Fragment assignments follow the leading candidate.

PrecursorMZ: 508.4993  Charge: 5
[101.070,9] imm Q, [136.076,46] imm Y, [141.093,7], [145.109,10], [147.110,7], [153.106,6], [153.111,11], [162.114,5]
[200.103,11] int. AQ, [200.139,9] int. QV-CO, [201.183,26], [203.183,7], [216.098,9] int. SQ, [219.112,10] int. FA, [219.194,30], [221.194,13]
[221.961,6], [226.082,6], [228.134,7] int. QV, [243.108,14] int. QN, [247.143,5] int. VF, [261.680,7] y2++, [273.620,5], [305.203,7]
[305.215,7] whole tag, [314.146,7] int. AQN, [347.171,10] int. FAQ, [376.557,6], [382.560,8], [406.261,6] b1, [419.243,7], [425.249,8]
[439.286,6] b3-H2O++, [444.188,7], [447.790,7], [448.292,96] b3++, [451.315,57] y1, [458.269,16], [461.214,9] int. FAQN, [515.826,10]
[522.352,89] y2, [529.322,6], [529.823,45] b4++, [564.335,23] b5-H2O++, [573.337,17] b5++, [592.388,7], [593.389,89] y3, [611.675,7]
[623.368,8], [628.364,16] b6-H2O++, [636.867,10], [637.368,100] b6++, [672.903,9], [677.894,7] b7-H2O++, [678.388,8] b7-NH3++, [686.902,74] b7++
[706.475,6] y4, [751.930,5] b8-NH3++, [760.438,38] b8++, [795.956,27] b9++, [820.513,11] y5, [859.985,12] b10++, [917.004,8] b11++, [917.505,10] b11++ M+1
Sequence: [+304.2054]-TGK[+304.2054]YSQVFAQNIAAK[+304.2054] (confidence 0.99)
PTMs: an iTRAQ 8-plex tag on the N-terminus, an iTRAQ 8-plex tag on K3 and an iTRAQ 8-plex tag on K15
Elemental formula: C94[13C]21H188N29[15N]3O31
Precursor error: -5.2 ppm
Backbone bonds with an ion: 13 of 14
Stretches of unproven order: G2-K3

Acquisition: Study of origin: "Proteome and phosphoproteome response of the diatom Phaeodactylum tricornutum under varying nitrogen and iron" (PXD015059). Sampled organism(s): Phaeodactylum tricornutum. Sample details: material: cells; fraction: fraction 2. Note that the instrument was LTQ Orbitrap Velos.